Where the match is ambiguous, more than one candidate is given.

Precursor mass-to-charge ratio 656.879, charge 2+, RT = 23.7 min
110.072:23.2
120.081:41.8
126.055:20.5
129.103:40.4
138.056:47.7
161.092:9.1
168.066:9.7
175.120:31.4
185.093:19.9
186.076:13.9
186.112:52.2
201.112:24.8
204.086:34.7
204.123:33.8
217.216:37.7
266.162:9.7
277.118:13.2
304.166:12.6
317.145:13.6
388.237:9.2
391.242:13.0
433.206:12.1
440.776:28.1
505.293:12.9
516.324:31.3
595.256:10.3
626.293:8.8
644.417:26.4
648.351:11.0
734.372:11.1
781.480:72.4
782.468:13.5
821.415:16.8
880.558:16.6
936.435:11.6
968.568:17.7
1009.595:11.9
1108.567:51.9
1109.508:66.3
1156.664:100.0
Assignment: GVFEVHKKNVR - very high, 99%
Calculated monoisotopic mass: 1311.7412 Da
Intensity explained: 49%
Organism: Homo sapiens
Matched peaks: 175.120 y1 +R, 388.237 y3 +NV, 516.324 y4 +K, 644.417 y5 +K, 781.480 y6 +H, 391.242 y6 2+, 880.558 y7 +V, 440.776 y7 2+, 1009.595 y8 +E, 505.293 y8 2+, 1156.664 y9 +F, 304.166 b3 +GVF, 433.206 b4 +E, 129.103 a2, 266.162 internal HK, 277.118 internal FE, 110.072 immonium H, 120.081 immonium F

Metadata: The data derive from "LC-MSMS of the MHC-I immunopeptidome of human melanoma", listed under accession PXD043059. Biological source: Homo sapiens. Sample details: extract: MHC class I immunoprecipitated peptides. Prep note: protease digestion skipped. Measurements were performed with orbitrap as the instrument.